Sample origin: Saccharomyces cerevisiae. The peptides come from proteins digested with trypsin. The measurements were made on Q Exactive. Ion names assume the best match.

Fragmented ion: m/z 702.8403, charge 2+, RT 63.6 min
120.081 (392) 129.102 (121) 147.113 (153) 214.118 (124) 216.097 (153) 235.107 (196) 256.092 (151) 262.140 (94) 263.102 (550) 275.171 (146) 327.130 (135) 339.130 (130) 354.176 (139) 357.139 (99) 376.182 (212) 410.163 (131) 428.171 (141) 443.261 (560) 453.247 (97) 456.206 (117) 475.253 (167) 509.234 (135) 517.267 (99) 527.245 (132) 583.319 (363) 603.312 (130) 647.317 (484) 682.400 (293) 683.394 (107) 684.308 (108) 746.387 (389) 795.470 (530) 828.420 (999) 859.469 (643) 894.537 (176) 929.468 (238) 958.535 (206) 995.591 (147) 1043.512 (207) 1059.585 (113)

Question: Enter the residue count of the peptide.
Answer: 12 amino acid residues.

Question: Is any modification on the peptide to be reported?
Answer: No.

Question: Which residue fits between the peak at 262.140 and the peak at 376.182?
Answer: Gap of 114.042 observed, consistent with residue mass 114.043 for asparagine (N).

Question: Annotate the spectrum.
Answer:
  120.081 imm F
  129.102 y_1-H2O
  147.113 y_1
  235.107 a_2
  262.140 y_2
  263.102 b_2
  354.176 int PQQ
  376.182 y_3
  453.247 int PQQV
  475.253 y_4
  603.312 y_5
  828.420 y_7
  929.468 y_8
  1043.512 y_9

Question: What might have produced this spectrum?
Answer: FDVNTPQQVNDK (very strong, 99%)

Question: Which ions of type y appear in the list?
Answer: y1, y2, y3, y4, y5, y7, y8 and y9.

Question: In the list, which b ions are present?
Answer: b2.

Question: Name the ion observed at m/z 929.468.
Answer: The ion at m/z 929.468 is y_8, corresponding to the last 8 residues (TPQQVNDK), charge 1+.